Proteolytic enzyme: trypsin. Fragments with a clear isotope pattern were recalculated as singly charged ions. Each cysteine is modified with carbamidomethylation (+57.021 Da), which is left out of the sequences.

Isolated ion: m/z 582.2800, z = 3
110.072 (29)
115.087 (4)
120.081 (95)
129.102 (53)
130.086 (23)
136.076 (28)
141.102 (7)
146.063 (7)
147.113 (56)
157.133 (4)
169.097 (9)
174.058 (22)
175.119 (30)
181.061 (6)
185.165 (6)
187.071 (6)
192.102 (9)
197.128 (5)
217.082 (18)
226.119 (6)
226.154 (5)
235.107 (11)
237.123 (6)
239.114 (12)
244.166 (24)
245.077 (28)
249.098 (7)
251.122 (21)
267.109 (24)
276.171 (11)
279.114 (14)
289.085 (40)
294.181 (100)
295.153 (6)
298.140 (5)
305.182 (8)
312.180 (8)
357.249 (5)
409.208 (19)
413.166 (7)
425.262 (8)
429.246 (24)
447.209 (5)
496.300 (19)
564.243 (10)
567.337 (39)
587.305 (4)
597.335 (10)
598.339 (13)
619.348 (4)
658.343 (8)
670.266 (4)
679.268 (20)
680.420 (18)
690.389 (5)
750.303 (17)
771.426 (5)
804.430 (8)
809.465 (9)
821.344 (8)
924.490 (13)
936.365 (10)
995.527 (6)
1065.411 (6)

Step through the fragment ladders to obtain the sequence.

The precursor m/z of 582.2800 at charge 3+ translates to a neutral mass of 1743.818 Da.

y series, read from the C-terminus, beginning at water plus a proton (19.018):
y1 175.119: +156.101 = R
y2 312.180: +137.061 = H
y3 425.262: +113.082 = L/I
y4 496.300: +71.038 = A
y5 567.337: +71.037 = A
y6 680.420: +113.083 = L/I
y7 809.465: +129.045 = E
y8 924.490: +115.025 = D
y9 995.527: +71.037 = A
MH+ exceeds the last y ion by 749.30, corresponding to a gap that this step does not resolve

b series, read from the N-terminus, starting from a proton (1.007):
b2 267.109: +266.102 = a gap (could be E + H, in either order)
b? 564.243: +297.134 = a gap that this step does not resolve
b? 679.268: +115.025 = D
b? 750.303: +71.035 = A
b? 821.344: +71.041 = A
b? 936.365: +115.021 = D
b? 1065.411: +129.046 = E

These steps get as far as <gap 266.102><gap 297.134>DAADELAALHR, leaving the gaps open. Any L could be I.

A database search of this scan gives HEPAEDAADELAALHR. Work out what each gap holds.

HE weighs 266.102, for the gap of 266.102.
PAE weighs 297.132, for the gap of 297.134.
Calculated mass 1743.818 Da; observed 1743.818 Da.

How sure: 99%
Marked peaks: {"110.072": "Imm-H", "175.119": "y1", "239.114": "a2", "249.098": "b2-H2O", "267.109": "b2", "295.153": "y2-NH3", "298.140": "internal EPA", "312.180": "y2", "413.166": "internal PAED", "425.262": "y3", "496.300": "y4", "564.243": "b5", "567.337": "y5", "679.268": "b6", "680.420": "y6", "750.303": "b7", "809.465": "y7", "821.344": "b8", "924.490": "y8", "936.365": "b9", "995.527": "y9", "1065.411": "b10"}